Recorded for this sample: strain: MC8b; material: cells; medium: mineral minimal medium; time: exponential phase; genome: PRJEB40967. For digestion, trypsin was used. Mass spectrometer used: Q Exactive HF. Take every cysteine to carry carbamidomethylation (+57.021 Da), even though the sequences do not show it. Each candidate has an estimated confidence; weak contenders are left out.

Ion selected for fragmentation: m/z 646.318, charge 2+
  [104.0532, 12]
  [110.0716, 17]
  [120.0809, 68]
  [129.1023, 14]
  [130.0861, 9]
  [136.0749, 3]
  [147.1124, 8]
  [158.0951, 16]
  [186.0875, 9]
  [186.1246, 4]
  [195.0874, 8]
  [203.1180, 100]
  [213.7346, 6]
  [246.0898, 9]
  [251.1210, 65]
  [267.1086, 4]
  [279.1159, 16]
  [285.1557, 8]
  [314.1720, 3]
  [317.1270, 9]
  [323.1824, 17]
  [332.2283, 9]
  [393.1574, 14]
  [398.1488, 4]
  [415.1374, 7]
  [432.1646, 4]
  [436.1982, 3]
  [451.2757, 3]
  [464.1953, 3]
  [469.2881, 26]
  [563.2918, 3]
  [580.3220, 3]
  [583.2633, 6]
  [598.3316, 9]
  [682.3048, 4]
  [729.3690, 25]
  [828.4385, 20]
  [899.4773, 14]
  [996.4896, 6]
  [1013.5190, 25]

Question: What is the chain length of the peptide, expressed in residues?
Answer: The peptide is 11 residues long.

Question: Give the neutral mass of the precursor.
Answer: Result 1290.621 Da; calc: (m/z − 1.00728) × 2.

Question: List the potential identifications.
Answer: FMNAVMEHGKK (prob. 0.99)

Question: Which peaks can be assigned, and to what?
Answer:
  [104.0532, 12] imm M
  [110.0716, 17] imm H
  [120.0809, 68] imm F
  [129.1023, 14] y1-18
  [130.0861, 9] y1-17
  [136.0749, 3] ?
  [147.1124, 8] y1
  [158.0951, 16] ?
  [186.0875, 9] internal NA
  [186.1246, 4] internal GK
  [195.0874, 8] internal HG
  [203.1180, 100] ?
  [213.7346, 6] ?
  [246.0898, 9] internal MN
  [251.1210, 65] a2
  [267.1086, 4] internal EH
  [279.1159, 16] b2
  [285.1557, 8] internal NAV
  [314.1720, 3] ?
  [317.1270, 9] internal MNA
  [323.1824, 17] internal HGK
  [332.2283, 9] y3
  [393.1574, 14] b3
  [398.1488, 4] internal MEH
  [415.1374, 7] ?
  [432.1646, 4] ?
  [436.1982, 3] a4
  [451.2757, 3] y4-18
  [464.1953, 3] b4
  [469.2881, 26] y4
  [563.2918, 3] ?
  [580.3220, 3] y5-18
  [583.2633, 6] ?
  [598.3316, 9] y5
  [682.3048, 4] ?
  [729.3690, 25] y6
  [828.4385, 20] y7
  [899.4773, 14] y8
  [996.4896, 6] y9-17
  [1013.5190, 25] y9

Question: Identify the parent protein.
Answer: Small ribosomal subunit protein uS7 (rpsG, A0A1I7ND79, Hyphomicrobium facile), residues 26 to 36.